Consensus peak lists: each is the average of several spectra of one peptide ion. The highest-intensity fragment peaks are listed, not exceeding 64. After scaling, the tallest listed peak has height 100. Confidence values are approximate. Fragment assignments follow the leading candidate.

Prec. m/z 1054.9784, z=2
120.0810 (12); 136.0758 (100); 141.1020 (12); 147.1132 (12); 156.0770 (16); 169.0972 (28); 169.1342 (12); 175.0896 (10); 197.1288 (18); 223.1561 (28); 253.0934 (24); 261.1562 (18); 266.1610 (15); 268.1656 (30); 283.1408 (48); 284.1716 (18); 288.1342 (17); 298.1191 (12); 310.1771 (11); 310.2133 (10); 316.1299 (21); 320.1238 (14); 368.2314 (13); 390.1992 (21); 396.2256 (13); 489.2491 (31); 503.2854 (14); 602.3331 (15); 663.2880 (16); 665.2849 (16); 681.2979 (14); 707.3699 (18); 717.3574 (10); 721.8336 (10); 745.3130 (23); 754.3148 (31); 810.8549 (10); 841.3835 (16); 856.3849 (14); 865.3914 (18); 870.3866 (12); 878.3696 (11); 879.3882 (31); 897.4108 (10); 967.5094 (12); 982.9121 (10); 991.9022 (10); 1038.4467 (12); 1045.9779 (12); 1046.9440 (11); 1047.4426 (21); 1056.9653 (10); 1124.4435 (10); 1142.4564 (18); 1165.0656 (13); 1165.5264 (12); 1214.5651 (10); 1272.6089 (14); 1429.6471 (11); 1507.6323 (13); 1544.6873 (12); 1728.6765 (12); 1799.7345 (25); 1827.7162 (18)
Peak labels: 489.25 is y4; 602.33 is y5; 717.36 is y6; 967.51 is y8; 897.41 is y15^2; 316.13 is b2; 681.30 is b5; 1142.46 is b9; 1507.63 is b12; 754.31 is b12^2; 810.85 is b13^2; 879.39 is b14^2; 298.12 is b2-18; 663.29 is b5-18; 878.37 is b7-18; 1124.44 is b9-18; 745.31 is b12-18^2; 870.39 is b14-18^2; 288.13 is a2; 1045.98 is precursor-18^2; 136.08 is imm(Y)
ID: EWLHDSQMDLHDIHIGY - probable
Mods: none | Formula: C94H133N25O29S | Theoretical neutral mass: 2107.9422 Da | Share of listed intensity explained: 38% | Source protein: Biosynthetic arginine decarboxylase (speA, P21170) | Order not fixed by the main ion series: E1-W2, L3-D5, S6-D9, L10-H11, I15-Y17

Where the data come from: Derived from Escherichia coli. MS/MS fragmentation: HCD.